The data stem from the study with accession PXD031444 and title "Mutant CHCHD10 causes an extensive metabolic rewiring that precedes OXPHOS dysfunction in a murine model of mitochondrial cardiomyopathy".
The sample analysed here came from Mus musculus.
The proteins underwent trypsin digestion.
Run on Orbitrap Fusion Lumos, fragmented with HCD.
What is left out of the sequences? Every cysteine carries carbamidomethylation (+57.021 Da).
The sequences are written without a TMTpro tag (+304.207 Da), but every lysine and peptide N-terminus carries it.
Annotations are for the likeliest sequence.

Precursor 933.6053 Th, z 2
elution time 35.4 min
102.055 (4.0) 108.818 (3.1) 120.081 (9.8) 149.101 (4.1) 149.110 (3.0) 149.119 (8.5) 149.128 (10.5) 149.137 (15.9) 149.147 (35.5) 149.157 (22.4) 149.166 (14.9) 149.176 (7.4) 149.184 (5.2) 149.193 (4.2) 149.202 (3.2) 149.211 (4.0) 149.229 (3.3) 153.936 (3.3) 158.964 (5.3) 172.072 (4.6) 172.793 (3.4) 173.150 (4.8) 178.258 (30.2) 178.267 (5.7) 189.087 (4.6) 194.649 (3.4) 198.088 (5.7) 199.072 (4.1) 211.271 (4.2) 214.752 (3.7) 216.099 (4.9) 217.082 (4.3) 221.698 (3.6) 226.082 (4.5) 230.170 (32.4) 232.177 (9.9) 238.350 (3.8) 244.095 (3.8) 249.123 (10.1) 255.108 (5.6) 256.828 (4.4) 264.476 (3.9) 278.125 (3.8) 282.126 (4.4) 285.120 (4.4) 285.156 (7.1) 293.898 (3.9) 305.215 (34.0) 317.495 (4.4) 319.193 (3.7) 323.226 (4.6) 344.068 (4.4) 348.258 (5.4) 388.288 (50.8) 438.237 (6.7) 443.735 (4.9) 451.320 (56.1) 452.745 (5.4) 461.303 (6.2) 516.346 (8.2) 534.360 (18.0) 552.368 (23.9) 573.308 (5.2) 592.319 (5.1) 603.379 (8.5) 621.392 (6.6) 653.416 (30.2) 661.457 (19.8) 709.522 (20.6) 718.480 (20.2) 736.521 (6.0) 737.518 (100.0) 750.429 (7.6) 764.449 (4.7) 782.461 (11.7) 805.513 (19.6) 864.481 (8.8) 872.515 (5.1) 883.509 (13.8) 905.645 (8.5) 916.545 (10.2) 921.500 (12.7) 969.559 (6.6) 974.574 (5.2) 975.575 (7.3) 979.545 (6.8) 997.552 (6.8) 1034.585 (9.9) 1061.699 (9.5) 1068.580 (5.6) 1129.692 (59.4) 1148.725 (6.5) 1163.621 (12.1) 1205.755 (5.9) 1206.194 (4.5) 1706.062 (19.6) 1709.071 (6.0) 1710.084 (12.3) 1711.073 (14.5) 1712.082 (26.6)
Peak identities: 451.320: y(1) +K | 661.457: y(3) +PL | 718.480: y(4) +G | 805.513: y(5) +S | 1129.692: y(8) +PVQ | 737.518: b(1) +K | 1061.699: b(4) +PVQ | 1148.725: b(5) +S | 1205.755: b(6) +G | 603.379: b(6)^2 | 916.545: y(6)-NH3 | 709.522: a(1) | 905.645: a(3) | 305.215: whole tag
Top candidate: KPVQSGPLK
Estimated probability: 99%
PTMs: only the fixed ones | Theoretical neutral mass: 1865.1920 Da | Matched intensity: 33% | Protein: MICOS complex subunit Mic60 (Immt, Q8CAQ8) | Residues: 102-110 | Organism: Mus musculus | Precursor neutral mass: 1865.196 Da | Order not fixed by the main ion series: P2-Q4, P7-L8